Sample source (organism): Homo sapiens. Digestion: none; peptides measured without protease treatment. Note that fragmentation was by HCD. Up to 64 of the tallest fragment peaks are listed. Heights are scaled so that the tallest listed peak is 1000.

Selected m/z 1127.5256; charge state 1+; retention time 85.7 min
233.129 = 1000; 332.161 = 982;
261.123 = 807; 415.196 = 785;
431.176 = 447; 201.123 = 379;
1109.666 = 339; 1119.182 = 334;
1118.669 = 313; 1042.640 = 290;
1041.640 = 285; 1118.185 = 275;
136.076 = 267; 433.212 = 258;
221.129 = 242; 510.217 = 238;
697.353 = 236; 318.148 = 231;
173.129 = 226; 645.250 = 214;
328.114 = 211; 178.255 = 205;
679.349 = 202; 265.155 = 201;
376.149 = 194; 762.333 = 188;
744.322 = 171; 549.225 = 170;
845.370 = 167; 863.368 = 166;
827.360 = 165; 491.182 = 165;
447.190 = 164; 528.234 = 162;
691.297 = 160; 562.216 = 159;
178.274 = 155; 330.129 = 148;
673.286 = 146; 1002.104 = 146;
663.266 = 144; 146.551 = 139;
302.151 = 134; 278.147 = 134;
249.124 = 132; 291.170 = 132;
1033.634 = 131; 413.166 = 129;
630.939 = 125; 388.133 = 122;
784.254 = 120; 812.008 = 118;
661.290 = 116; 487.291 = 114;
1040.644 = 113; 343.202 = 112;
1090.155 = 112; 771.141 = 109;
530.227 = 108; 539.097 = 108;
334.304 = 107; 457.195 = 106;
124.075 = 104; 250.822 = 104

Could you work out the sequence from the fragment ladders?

The 1+ precursor at m/z 1127.5256 corresponds to a neutral mass of 1126.518 Da.

From the N-terminus, the b series, with one proton (1.007) as its origin:
b2 201.123: +200.116 = a gap consistent with L/I + S, or T + V
b4 431.176: +230.053 = a gap consistent with D + D
b5 528.234: +97.058 = P
b6 691.297: +163.063 = Y
b7 762.333: +71.036 = A
b8 863.368: +101.035 = T
Gap from the last b ion to MH+ - H2O: 246.15 = a gap consistent with F + V

Putting the steps together: <200.116><230.053>PYAT<246.15>. This is not a full sequence.

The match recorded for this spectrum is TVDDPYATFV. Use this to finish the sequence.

200.116: TV, 200.116 by calculation
230.053: DD, 230.054 by calculation
246.15: FV, 246.137 by calculation
Whole peptide: calculated 1126.518 Da, measured 1126.518.

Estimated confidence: 99%
Annotation:
* 332.16 = int. PYA
* 431.18 = b4
* 201.12 = b2
* 136.08 = imm(Y)
* 510.22 = b5-18
* 697.35 = y6
* 173.13 = a2
* 328.11 = int. DDP
* 679.35 = y6-18
* 265.16 = y2
* 376.15 = int. DPY
* 762.33 = b7
* 744.32 = b7-18
* 845.37 = b8-18
* 863.37 = b8
* 447.19 = int. DPYA
* 528.23 = b5
* 691.30 = b6
* 330.13 = int. VDD
* 673.29 = b6-18